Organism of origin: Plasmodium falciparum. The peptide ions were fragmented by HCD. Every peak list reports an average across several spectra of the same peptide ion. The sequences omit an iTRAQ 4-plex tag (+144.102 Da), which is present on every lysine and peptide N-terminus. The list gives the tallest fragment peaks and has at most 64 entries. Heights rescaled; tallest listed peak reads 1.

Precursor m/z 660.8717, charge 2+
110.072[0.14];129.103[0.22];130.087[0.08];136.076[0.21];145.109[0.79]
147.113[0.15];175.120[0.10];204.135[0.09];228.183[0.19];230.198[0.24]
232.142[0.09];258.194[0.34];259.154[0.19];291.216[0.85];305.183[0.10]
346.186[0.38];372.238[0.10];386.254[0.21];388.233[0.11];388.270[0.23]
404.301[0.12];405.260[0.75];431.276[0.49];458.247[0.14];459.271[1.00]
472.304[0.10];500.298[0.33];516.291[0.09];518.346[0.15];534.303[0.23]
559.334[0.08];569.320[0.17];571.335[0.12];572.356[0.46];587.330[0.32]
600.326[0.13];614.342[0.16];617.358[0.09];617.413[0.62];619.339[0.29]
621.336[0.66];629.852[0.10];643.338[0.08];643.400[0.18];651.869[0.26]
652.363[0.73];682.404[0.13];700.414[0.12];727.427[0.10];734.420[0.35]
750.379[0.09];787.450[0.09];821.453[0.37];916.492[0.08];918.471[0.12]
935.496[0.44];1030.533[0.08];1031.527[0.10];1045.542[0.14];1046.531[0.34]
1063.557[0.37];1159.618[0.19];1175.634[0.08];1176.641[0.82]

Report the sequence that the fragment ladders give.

A precursor at m/z 660.8717 with charge 2+ means a neutral mass of 1319.729 Da.

y series | from C-terminus | start H2O + H+ (19.018):
y1 291.216: +272.198 = K(+144.10)
y2 405.260: +114.044 = N
y3 534.303: +129.043 = E
y4 621.336: +87.033 = S
y5 734.420: +113.084 = L/I
y6 821.453: +87.033 = S
y7 935.496: +114.043 = N
y8 1063.557: +128.061 = Q
Remaining mass between the last y ion and MH+: 257.18 = L/I with the terminal +144.10

b ions read from the N-terminal end; the starting point is a proton (1.007):
b1 258.194: +257.187 = L/I with the terminal +144.10
b2 386.254: +128.060 = Q
b3 500.298: +114.044 = N
b4 587.330: +87.032 = S
b5 700.414: +113.084 = L/I
b6 787.450: +87.036 = S
b7 916.492: +129.042 = E
b8 1030.533: +114.041 = N
From: last b ion; to: whole peptide (MH+ - H2O); difference: 272.19 = K(+144.10)

The peptide matched here is LQNSLSENK; its mass is calculated as 1319.729 Da. The masses do not tell L from I, so that choice is not read from the ladders.

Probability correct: 99%
Assignments:
mz,ion
291.216,y1
145.109,whole tag
405.260,y2
652.363,p-NH3(2+)
621.336,y4
935.496,y7
1063.557,y8
821.453,y6
734.420,y5
1046.531,y8-NH3
258.194,b1
500.298,b3
587.330,b4
651.869,p-H2O(2+)
230.198,a1
534.303,y3
386.254,b2
569.320,b4-H2O
1045.542,y8-H2O
682.404,b5-H2O
700.414,b5
918.471,y7-NH3
388.233,y2-NH3
472.304,a3
516.291,y3-H2O
787.450,b6
1030.533,b8
559.334,a4
916.492,b7